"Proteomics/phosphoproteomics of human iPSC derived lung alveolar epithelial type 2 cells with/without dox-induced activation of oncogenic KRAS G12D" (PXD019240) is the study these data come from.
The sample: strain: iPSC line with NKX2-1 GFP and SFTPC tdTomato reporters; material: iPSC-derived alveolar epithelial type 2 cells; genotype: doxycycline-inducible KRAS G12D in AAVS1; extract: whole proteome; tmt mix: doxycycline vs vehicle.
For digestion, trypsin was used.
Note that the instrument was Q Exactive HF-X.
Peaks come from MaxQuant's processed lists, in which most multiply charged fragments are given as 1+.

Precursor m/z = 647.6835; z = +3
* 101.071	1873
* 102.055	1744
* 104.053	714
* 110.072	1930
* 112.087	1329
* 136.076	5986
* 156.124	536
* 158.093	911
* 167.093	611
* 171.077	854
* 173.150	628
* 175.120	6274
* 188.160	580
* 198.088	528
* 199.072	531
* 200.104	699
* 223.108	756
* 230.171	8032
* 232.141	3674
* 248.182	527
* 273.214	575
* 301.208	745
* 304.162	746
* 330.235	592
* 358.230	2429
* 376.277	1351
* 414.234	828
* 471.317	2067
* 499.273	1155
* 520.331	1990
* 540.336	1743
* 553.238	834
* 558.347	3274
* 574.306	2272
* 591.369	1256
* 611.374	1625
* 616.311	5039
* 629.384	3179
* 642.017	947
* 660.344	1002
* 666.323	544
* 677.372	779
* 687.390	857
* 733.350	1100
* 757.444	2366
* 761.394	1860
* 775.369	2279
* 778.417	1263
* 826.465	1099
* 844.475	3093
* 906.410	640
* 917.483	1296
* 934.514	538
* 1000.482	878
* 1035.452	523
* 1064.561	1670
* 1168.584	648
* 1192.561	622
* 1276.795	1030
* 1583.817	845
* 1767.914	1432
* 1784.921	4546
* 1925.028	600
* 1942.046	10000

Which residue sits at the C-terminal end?
Arginine, i.e. R.

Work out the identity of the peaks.
* 175.120 = y1
* 677.372 = y6
* 778.417 = y7
* 934.514 = y9
* 1583.817 = y15
* 358.230 = b1
* 471.317 = b2
* 558.347 = b3
* 629.384 = b4
* 757.444 = b5
* 844.475 = b6
* 1064.561 = b8
* 158.093 = y1-NH3
* 660.344 = y6-NH3
* 761.394 = y7-NH3
* 917.483 = y9-NH3
* 540.336 = b3-H2O
* 611.374 = b4-H2O
* 826.465 = b6-H2O
* 330.235 = a1
* 101.071 = imm. Q
* 112.087 = imm. R-NH3
* 136.076 = imm. Y
* 230.171 = intact tag

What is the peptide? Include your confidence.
{"[TMT6plex]-QLSAQSYGVTSSTARR": "99%"}

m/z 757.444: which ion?
m/z 757.444 is identified as b5, representing the first 5 residues (QLSAQ), charge 1+.